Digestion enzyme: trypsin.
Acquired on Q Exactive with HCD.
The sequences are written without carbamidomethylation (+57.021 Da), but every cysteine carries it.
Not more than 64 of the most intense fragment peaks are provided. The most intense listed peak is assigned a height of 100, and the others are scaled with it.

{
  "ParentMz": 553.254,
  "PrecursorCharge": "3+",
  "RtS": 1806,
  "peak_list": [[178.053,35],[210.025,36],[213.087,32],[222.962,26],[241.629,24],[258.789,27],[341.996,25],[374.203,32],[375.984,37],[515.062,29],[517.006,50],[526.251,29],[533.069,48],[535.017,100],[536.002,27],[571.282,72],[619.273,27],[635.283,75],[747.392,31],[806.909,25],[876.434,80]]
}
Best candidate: MPRPPPAEM(+15.99)PESM(+15.99)R
Probability: 0.90
Mods: oxidation on M9 and oxidation on M13
Molecular formula: C68H112N20O22S3
Monoisotopic mass: 1656.7422 Da
Explained intensity: 36%
Bonds covered: 4 of 13
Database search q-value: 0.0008
Neutral mass: 1656.740 Da
Ion assignments: b4++ (241.629), b7++ (374.203), y5-CH4SO (571.282), y5 (635.283), b7 (747.392), b8 (876.434)